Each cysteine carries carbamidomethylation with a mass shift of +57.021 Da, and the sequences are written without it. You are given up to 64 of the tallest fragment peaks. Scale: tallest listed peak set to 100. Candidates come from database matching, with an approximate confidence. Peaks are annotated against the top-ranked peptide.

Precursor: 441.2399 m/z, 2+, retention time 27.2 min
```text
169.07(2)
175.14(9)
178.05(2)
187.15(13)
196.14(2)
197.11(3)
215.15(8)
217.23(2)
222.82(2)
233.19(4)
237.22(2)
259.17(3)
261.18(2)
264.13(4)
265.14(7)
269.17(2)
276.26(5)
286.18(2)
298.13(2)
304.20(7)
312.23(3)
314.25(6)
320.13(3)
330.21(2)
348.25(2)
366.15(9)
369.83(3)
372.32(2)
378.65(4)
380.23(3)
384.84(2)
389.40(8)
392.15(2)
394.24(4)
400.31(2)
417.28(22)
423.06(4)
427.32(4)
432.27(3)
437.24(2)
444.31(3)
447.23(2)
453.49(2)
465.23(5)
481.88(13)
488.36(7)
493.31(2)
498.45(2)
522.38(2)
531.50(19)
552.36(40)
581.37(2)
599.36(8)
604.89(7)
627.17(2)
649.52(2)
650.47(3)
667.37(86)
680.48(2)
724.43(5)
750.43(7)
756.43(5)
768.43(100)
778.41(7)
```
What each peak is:
y1	175.14
y2	276.26
y3	389.40
y4	552.36
y5	667.37
y6	768.43
b2	215.15
b3	330.21
b4	493.31
y2-NH3	259.17
y3-NH3	372.32
y6-H2O	750.43
b2-H2O	197.11
b3-H2O	312.23
a2	187.15
a4	465.23
Leading candidate: ITDYLTR
Estimated confidence: confident, 99%
Alternatives: none close
PTMs: none
Elemental formula: C39H64N10O13
Precursor mass error: -0.2 ppm
Explained intensity: 59%
Bond coverage: 6 of 6
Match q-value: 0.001
Neutral mass: 880.465 Da

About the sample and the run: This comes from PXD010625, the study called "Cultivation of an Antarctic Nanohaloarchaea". Conditions of this sample: run type: fraction series; organism: Candidatus Nanohaloarchaeum antarcticus with Halorubrum lacusprofundi (enrichment co-culture); material: cells (whole cell protein extract); extract: SDS-PAGE gel slice, in-gel trypsin digest; fraction: gel slice 175-315 kDa. Proteins were subjected to digestion with trypsin. What were the spectra measured on? Orbitrap Fusion Lumos. Fragment m/z values are accurate only to about 0.5.